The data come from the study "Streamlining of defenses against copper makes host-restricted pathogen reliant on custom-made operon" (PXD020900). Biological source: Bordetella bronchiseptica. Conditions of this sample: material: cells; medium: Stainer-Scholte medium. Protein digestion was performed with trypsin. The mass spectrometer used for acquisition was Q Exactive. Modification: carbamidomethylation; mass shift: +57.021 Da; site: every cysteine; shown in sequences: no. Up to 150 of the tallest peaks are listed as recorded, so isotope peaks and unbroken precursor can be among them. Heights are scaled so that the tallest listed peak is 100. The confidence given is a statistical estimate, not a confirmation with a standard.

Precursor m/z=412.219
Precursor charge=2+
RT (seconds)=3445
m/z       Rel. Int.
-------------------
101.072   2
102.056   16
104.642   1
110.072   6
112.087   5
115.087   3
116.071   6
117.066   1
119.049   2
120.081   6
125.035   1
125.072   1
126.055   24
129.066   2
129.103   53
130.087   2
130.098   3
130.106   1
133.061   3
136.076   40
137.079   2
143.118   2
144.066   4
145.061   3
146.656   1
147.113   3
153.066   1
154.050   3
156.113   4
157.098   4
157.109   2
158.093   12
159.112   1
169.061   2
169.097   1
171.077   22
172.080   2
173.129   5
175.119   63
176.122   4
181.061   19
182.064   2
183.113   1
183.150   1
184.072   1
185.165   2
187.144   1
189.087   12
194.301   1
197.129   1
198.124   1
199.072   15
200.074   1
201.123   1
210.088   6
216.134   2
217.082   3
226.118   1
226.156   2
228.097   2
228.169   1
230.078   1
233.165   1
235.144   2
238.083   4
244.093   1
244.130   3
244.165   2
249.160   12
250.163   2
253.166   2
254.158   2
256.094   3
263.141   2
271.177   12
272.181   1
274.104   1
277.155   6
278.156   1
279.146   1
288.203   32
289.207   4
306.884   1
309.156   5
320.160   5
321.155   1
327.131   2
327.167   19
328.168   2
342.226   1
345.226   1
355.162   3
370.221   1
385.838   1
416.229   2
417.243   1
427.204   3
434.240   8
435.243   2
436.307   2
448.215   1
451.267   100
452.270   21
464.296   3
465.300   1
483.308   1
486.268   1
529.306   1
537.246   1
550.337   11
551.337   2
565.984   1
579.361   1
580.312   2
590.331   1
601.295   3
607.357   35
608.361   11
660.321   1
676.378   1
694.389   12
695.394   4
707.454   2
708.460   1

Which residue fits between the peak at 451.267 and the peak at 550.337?
A gap of 99.070 fits valine (V), residue mass 99.068.

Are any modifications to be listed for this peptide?
No modification to report.

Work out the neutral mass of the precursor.
With 1.00728 as the proton mass, (m/z − 1.00728) × 2 = 822.423 Da.

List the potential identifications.
ESGVYLR
Posterior probability: 0.99

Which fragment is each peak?
175.119	y1+
288.203	y2+
451.267	y3+
550.337	y4+
607.357	y5+
694.389	y6+
217.082	b2+
274.104	b3+
157.109	y1-H2O+
158.093	y1-NH3+
271.177	y2-NH3+
434.240	y3-NH3+
590.331	y5-NH3+
676.378	y6-H2O+
199.072	b2-H2O+
256.094	b3-H2O+
355.162	b4-H2O+
102.056	a1+
189.087	a2+
117.066	int. SG-CO
129.103	int. GV-CO
145.061	int. SG
157.098	int. GV
226.118	int. SGV-H2O
235.144	int. VY-CO
244.130	int. SGV
249.160	int. YL-CO
263.141	int. VY
277.155	int. YL
320.160	int. GVY
112.087	R-NH3 immonium
136.076	Y immonium
130.106	int. GV-CO M+1
137.079	Y immonium M+1
176.122	y1+ M+1
200.074	b2-H2O+ M+1
250.163	int. YL-CO M+1
272.181	y2-NH3+ M+1
278.156	int. YL M+1
289.207	y2+ M+1
435.243	y3-NH3+ M+1
452.270	y3+ M+1
551.337	y4+ M+1
608.361	y5+ M+1
695.394	y6+ M+1

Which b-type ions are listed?
b2 and b3.